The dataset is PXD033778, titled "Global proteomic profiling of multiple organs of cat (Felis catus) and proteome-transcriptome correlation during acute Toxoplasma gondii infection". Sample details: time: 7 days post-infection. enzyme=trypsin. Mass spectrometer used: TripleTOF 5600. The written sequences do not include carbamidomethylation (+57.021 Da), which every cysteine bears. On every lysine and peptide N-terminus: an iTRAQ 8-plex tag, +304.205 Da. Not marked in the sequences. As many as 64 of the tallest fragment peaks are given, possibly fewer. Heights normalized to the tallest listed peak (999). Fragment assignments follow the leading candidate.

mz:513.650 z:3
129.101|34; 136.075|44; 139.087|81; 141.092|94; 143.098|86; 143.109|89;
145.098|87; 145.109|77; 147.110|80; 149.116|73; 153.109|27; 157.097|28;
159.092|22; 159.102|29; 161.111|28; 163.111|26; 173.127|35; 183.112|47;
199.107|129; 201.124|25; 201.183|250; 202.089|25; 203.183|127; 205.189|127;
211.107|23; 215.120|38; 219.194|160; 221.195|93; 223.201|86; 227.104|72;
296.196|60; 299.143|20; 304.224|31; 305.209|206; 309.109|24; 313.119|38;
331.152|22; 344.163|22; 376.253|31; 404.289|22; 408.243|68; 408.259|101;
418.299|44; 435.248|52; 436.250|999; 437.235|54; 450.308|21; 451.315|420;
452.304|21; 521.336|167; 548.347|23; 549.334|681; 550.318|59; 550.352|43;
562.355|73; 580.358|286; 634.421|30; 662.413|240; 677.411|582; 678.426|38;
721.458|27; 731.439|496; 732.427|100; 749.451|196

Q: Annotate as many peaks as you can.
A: [(451.315, "y1 +K"), (580.358, "y2 +E"), (677.411, "y3 +P"), (436.250, "b1 +M"), (549.334, "b2 +L"), (662.413, "b3 +L"), (749.451, "b4 +S"), (731.439, "b4-H2O"), (408.259, "a1"), (521.336, "a2"), (634.421, "a3"), (721.458, "a4"), (173.127, "int. LS-CO"), (183.112, "int. LS-H2O"), (201.124, "int. LS"), (305.209, "intact tag")]

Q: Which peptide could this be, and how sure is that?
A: MLLSLPEK [very high]

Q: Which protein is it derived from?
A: DBC1/CARP1 catalytically inactive NUDIX hydrolase domain-containing protein (CCAR2, A0ABI8A8M2), residues 559 to 566.